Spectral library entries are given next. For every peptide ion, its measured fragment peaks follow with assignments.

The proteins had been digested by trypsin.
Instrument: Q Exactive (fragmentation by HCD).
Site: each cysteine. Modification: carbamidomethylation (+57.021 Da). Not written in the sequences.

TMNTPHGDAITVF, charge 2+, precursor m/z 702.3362
mz[183.113]=68
mz[185.165]=252
mz[197.129]=78
mz[201.124]=335
mz[205.101]=678 "a2"
mz[207.125]=59
mz[210.088]=68
mz[213.160]=302
mz[215.139]=64
mz[216.098]=68
mz[217.081]=64
mz[233.096]=290 "b2"
mz[235.119]=254
mz[242.150]=73
mz[243.134]=235
mz[246.146]=66
mz[258.144]=59
mz[265.155]=251 "y2"
mz[311.172]=110
mz[313.187]=60
mz[325.190]=62
mz[327.248]=70
mz[342.203]=72
mz[344.170]=76
mz[381.152]=68 "int HGDA"
mz[389.155]=60
mz[407.169]=352 "int PHGD"
mz[448.185]=69 "b4"
mz[450.207]=68 "int NTPH"
mz[455.285]=55
mz[456.288]=111
mz[478.203]=186 "int PHGDA"
mz[494.239]=67
mz[499.264]=58
mz[507.237]=56
mz[563.295]=72
mz[577.270]=62
mz[591.289]=220 "int PHGDAI"
mz[641.348]=75
mz[658.367]=558
mz[659.372]=657
mz[674.326]=589
mz[682.297]=83 "b6"
mz[684.344]=220
mz[685.339]=63
mz[692.330]=180
mz[693.296]=190
mz[775.372]=67
mz[824.328]=73
mz[836.334]=82 "b8-H2O"
mz[854.348]=354 "b8"
mz[855.339]=56
mz[871.398]=106
mz[889.414]=461
mz[907.380]=208 "b9-H2O"
mz[925.379]=663 "b9"
mz[945.421]=61
mz[1020.452]=78 "b10-H2O"
mz[1038.470]=353 "b10"
mz[1095.484]=74
mz[1103.494]=66
mz[1104.476]=76
mz[1121.505]=1000 "b11-H2O"
mz[1139.524]=68 "b11"
Estimated confidence: 99%

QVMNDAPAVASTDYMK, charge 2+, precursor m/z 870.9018
mz[182.093]=137
mz[182.129]=410
mz[183.113]=743
mz[200.104]=181
mz[200.140]=878 "a2"
mz[210.124]=278 "b2-H2O"
mz[226.119]=124
mz[228.135]=390 "b2"
mz[230.078]=168 "int ND"
mz[234.124]=54
mz[245.129]=102
mz[246.092]=184 "int MN"
mz[251.151]=260
mz[268.166]=282 "int PAV"
mz[278.154]=204 "y2"
mz[282.145]=129
mz[299.172]=160
mz[301.115]=140 "int NDA"
mz[304.114]=87 "int STD"
mz[311.208]=82
mz[339.204]=199 "int APAV"
mz[342.150]=120 "b3-NH3"
mz[344.091]=274
mz[348.123]=124
mz[356.219]=84
mz[359.174]=94 "b3"
mz[361.119]=440 "int MND"
mz[364.200]=89
mz[365.184]=147
mz[375.154]=106 "int ASTD"
mz[380.148]=95 "int TDY"
mz[381.152]=102
mz[382.211]=51
mz[383.194]=180
mz[415.129]=55
mz[441.220]=266 "y3"
mz[455.211]=55 "b4-H2O"
mz[456.204]=52
mz[467.179]=55 "int STDY"
mz[556.240]=175 "y4"
mz[570.233]=267 "b5-H2O"
mz[571.222]=295 "b5-NH3"
mz[589.333]=106
mz[628.275]=92
mz[641.276]=132 "b6-H2O"
mz[642.318]=188
mz[657.297]=198 "y5"
mz[744.324]=342 "y6"
mz[777.375]=89
mz[815.365]=441 "y7"
mz[908.430]=99 "b9-H2O"
mz[914.427]=221 "y8"
mz[950.469]=87
mz[964.503]=54
mz[967.501]=1000
mz[985.462]=91 "y9"
mz[1082.518]=644 "y10"
mz[1095.594]=379
mz[1153.556]=146 "y11"
mz[1210.628]=187
mz[1268.590]=54 "y12"
mz[1341.643]=77
mz[1442.713]=207
mz[1541.774]=103
Estimated confidence: 99%